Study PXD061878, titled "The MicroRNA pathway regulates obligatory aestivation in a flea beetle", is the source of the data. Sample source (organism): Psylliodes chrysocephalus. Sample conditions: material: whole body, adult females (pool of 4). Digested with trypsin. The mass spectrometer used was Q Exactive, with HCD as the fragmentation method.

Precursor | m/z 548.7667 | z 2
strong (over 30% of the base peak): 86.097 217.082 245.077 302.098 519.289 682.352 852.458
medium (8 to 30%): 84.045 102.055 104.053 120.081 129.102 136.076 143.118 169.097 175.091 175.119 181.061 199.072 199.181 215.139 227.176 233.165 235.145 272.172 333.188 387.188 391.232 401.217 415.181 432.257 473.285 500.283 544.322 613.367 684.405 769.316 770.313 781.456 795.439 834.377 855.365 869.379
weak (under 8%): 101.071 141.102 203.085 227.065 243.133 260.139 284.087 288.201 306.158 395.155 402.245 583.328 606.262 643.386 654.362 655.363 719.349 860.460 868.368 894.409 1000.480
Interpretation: DEGLYSVSAR (very high)
Modified residues: none
Formula: C46H73N13O18
Matched intensity: 55%
Bond coverage: 7 of 9
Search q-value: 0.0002
Protein's organism: Psylliodes chrysocephalus
Fragment annotation: 175.119 -> y1, 333.188 -> y3, 432.257 -> y4, 519.289 -> y5, 682.352 -> y6, 795.439 -> y7, 852.458 -> y8, 245.077 -> b2, 302.098 -> b3, 415.181 -> b4, 227.065 -> b2-H2O, 284.087 -> b3-H2O, 217.082 -> a2, 387.188 -> a4, 84.045 -> imm(E-H2O), 86.097 -> imm(L/I), 102.055 -> imm(E), 136.076 -> imm(Y)
Another precursor seems to contribute: EDAPALVEPR/2 at m/z 548.79, with 272.172 -> y2, 401.217 -> y3, 500.283 -> y4, 613.367 -> y5, 684.405 -> y6, 781.456 -> y7